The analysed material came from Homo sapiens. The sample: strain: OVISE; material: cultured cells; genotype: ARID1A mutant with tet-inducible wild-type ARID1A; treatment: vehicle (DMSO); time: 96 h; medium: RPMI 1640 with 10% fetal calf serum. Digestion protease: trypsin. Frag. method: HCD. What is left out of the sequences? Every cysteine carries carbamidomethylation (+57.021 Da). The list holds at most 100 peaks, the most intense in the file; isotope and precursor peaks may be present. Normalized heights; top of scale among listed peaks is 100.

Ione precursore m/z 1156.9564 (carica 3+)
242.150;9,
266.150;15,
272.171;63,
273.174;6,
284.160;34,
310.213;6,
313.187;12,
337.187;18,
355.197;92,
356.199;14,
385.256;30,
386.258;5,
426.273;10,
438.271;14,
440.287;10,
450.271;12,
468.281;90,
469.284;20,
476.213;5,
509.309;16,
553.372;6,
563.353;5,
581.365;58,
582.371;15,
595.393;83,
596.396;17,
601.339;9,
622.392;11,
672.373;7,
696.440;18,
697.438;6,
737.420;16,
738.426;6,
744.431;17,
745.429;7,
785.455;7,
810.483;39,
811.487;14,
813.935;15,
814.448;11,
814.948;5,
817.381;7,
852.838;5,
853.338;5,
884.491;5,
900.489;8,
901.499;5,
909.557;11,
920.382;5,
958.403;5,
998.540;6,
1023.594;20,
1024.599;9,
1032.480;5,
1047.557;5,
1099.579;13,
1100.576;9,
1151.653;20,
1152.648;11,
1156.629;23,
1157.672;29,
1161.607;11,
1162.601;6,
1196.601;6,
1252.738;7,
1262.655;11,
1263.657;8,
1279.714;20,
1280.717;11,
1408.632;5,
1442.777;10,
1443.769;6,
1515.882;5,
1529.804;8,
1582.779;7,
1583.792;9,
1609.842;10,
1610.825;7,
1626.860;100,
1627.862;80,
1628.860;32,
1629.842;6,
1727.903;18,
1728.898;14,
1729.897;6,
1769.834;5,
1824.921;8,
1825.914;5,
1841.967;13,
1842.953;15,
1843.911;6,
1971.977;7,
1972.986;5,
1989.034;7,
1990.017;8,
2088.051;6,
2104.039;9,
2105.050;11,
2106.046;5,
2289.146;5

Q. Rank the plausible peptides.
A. [+42.0106]-LQALIYPVLQALDFNTPSYQQNVNTPILPR, very strong, 99%

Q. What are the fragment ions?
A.
y14: 1626.860
b3: 355.197
b4: 468.281
y5: 595.393
y14 iso1: 1627.862
y2: 272.171
b5: 581.365
y7: 810.483
b2: 284.160
y14 iso2: 1628.860
y3: 385.256
y9: 1023.594
b4 iso1: 469.284
y10: 1151.653
y11: 1279.714
b3-H2O: 337.187
y6: 696.440
y15: 1727.903
y5 iso1: 596.396
b6: 744.431
PVLQA internal: 509.309
b5 iso1: 582.371
b2-H2O: 266.150
y14++: 813.935
y15 iso1: 1728.898
b3 iso1: 356.199
PVLQ internal: 438.271
y7 iso1: 811.487
QAL internal: 313.187
b4-H2O: 450.271
y10 iso1: 1152.648
y8: 909.557
y11 iso1: 1280.717
PVLQAL internal: 622.392
y18 iso1: 2105.050
a4: 440.287
y14-NH3: 1609.842
y12: 1442.777
QALI internal: 426.273
y9 iso1: 1024.599
LQ internal: 242.150
y18: 2104.039
y16-NH3: 1824.921
y13: 1529.804
y17: 1989.034
b11: 1252.738
b6 iso1: 745.429
y17-NH3: 1971.977
y12 iso1: 1443.769
y6 iso1: 697.438
y2 iso1: 273.174
PVL internal: 310.213
y15 iso2: 1729.897
a5: 553.372
y17-NH3 iso1: 1972.986
y18 iso2: 2106.046
y3 iso1: 386.258
y16-NH3 iso1: 1825.914
b5-H2O: 563.353
PSYQ internal: 476.213

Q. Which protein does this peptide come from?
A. Neutral cholesterol ester hydrolase 1 (NCEH1, Q6PIU2), residues 216 to 245.

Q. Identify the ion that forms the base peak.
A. For m/z 1626.860, the assignment is y14: the last 14 residues (PSYQQNVNTPILPR), charge 1+.

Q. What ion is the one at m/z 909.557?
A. The peak at m/z 909.557 belongs to y8, i.e. the last 8 residues (VNTPILPR), charge 1+.

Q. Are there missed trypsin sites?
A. Zero missed sites.